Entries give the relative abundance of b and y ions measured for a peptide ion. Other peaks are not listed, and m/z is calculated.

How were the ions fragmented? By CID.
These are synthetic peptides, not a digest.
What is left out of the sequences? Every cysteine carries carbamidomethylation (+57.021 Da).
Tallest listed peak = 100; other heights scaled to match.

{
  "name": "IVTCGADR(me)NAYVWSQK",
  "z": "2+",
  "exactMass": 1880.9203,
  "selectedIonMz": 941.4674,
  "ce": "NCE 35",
  "masses": [275.171, 314.207, 362.203, 444.224, 498.251, 501.245, 531.260, 536.764, 548.283, 583.309, 602.297, 618.296, 640.823, 647.351, 667.830, 676.341, 704.852, 717.324, 760.869, 804.385, 810.414, 835.391, 868.415, 881.452, 884.925, 887.440, 995.495, 1001.483, 1072.520, 1165.611, 1235.584, 1280.638, 1334.652, 1351.675, 1408.697, 1520.731, 1568.727, 1607.763, 1669.775, 1735.822],
  "heights": [2, 1, 13, 3, 2, 5, 2, 4, 29, 4, 6, 5, 2, 18, 3, 2, 6, 8, 5, 6, 10, 11, 4, 6, 12, 11, 4, 5, 14, 25, 30, 5, 100, 2, 1, 46, 2, 18, 4, 5],
  "annotation": ["y2", "b3", "y3", "b8^2", "y8^2", "b9^2", "b5", "b10^2", "y4", "y9^2", "b6", "b11^2", "y10^2", "y5", "b12^2", "y11^2", "y12^2", "b7", "b13^2", "b14^2", "y6", "y14^2", "b15^2", "y7", "y15^2", "b8", "y8", "b9", "b10", "y9", "b11", "y10", "b12", "y11", "y12", "b13", "y13", "b14", "y14", "b15"]
}

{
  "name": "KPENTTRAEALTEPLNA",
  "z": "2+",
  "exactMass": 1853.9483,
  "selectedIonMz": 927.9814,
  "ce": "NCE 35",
  "masses": [414.235, 543.277, 549.781, 570.288, 606.323, 644.325, 656.846, 721.368, 757.409, 769.894, 815.408, 826.436, 827.437, 828.446, 863.934, 883.458, 898.474, 957.489, 1027.517, 1028.526, 1098.554, 1184.627, 1211.638, 1312.686, 1441.728],
  "heights": [52, 5, 1, 1, 2, 5, 3, 19, 5, 21, 2, 34, 11, 10, 4, 70, 11, 2, 20, 10, 15, 1, 32, 15, 100],
  "annotation": ["y4", "y5", "b10^2", "b5", "b11^2", "y6", "b12^2", "b13^2", "y7", "b14^2", "y15^2", "b15^2", "b7", "y8", "y16^2", "b16^2", "b8", "y9", "b9", "y10", "b10", "y11", "b11", "b12", "b13"]
}

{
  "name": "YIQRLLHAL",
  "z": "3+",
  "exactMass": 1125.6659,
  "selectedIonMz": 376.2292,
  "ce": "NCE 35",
  "masses": [203.139, 277.155, 281.161, 361.737, 425.767, 462.774, 482.309, 498.293],
  "heights": [2, 8, 1, 7, 100, 5, 17, 5],
  "annotation": ["y2", "b2", "b4^2", "y6^2", "y7^2", "b7^2", "y8^2", "b8^2"]
}

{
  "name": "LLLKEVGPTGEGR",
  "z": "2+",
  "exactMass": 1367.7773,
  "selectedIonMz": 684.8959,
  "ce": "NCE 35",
  "masses": [227.175, 232.140, 340.259, 418.204, 468.354, 515.270, 519.252, 569.329, 571.812, 597.397, 616.305, 628.354, 673.326, 696.465, 753.487, 772.395, 901.437, 951.587, 1029.532, 1137.651, 1142.616, 1194.673],
  "heights": [10, 7, 6, 4, 6, 35, 2, 3, 46, 25, 39, 6, 100, 20, 15, 80, 95, 2, 21, 8, 9, 1],
  "annotation": ["b2", "y2", "b3", "y4", "b4", "y10^2", "y5", "b11^2", "y11^2", "b5", "y6", "y12^2", "y7", "b6", "b7", "y8", "y9", "b9", "y10", "b11", "y11", "b12"]
}

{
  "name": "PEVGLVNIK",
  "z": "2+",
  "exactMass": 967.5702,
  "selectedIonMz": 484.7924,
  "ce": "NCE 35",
  "masses": [147.113, 227.103, 260.197, 326.171, 371.745, 374.240, 383.193, 473.308, 496.277, 586.392, 595.345, 643.414, 709.388, 742.482, 822.472, 871.525],
  "heights": [1, 52, 2, 19, 4, 7, 2, 14, 4, 7, 5, 57, 3, 100, 5, 16],
  "annotation": ["y1", "b2", "y2", "b3", "y7^2", "y3", "b4", "y4", "b5", "y5", "b6", "y6", "b7", "y7", "b8", "y8"]
}

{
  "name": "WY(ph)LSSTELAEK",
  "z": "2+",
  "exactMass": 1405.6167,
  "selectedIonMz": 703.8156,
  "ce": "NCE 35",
  "masses": [276.155, 347.193, 430.116, 460.277, 543.200, 589.319, 630.232, 690.367, 777.399, 818.312, 864.431, 947.355, 977.515, 1060.439, 1131.476, 1220.545, 1260.518],
  "heights": [5, 13, 50, 17, 24, 14, 11, 15, 25, 1, 58, 4, 100, 3, 3, 14, 5],
  "annotation": ["y2", "y3", "b2", "y4", "b3", "y5", "b4", "y6", "y7", "b6", "y8", "b7", "y9", "b8", "b9", "y10", "b10"]
}

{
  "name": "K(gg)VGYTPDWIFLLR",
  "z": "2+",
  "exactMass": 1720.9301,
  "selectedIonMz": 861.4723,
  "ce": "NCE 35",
  "masses": [288.203, 342.214, 399.235, 401.287, 424.263, 530.303, 531.256, 548.355, 562.298, 587.798, 661.440, 662.358, 663.346, 740.403, 760.399, 774.417, 847.519, 875.426, 962.546, 1059.599, 1061.505, 1160.646, 1174.589, 1321.658, 1323.710, 1380.731, 1434.742, 1479.799, 1547.826],
  "heights": [2, 22, 7, 5, 2, 2, 1, 13, 25, 8, 13, 2, 35, 5, 2, 4, 16, 2, 5, 82, 9, 55, 8, 5, 18, 100, 2, 5, 5],
  "annotation": ["y2", "b2", "b3", "y3", "y6^2", "y8^2", "b8^2", "y4", "b4", "b9^2", "y5", "y10^2", "b5", "y12^2", "b6", "b12^2", "y6", "b7", "y7", "y8", "b8", "y9", "b9", "b10", "y10", "y11", "b11", "y12", "b12"]
}